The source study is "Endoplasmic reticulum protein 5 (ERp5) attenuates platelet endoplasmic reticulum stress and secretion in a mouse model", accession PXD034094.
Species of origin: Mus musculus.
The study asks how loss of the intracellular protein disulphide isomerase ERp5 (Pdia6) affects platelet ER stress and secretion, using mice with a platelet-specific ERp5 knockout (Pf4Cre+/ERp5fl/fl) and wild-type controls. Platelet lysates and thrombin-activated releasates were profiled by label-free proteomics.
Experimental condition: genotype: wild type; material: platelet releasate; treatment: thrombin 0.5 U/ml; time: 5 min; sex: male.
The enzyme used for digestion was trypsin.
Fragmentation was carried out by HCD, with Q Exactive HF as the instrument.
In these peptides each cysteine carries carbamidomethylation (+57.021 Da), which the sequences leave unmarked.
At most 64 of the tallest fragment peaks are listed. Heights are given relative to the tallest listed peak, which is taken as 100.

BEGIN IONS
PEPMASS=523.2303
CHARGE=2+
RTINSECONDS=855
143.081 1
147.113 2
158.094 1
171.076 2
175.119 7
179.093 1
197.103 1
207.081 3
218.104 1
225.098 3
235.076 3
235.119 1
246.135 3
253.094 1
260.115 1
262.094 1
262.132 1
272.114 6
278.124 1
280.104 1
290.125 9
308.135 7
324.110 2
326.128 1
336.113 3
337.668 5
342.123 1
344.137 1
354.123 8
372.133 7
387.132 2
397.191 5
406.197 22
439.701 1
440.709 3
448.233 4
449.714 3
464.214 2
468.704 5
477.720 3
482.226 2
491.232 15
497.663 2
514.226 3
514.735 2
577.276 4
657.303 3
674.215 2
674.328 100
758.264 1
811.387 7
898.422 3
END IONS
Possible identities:
- M[Oxidation]SHPECIR - 0.99
Mods: oxidation on M1 | Calculated mass: 1044.4481 Da | Species: Mus musculus | Precursor neutral mass: 1044.446 Da | Stretches of unproven order: none
Peak identities: y1-NH3 = 158.09; b2-CH4SO = 171.08; y1 = 175.12; int. SH-CO = 197.10; a2 = 207.08; int. SH = 225.10; b2 = 235.08; int. HP = 235.12; b3-CH4SO = 308.14; y5++ = 337.67; a3 = 344.14; b3-H2O = 354.12; b3 = 372.13; int. PEC = 387.13; y6-H2O++ = 397.19; y6++ = 406.20; y7-H2O++ = 440.71; y3 = 448.23; y7++ = 449.71; precursor-CH4SO++ = 491.23; precursor-H2O++ = 514.23; y4 = 577.28; y5-NH3 = 657.30; y5 = 674.33; b6 = 758.26; y6 = 811.39; y7 = 898.42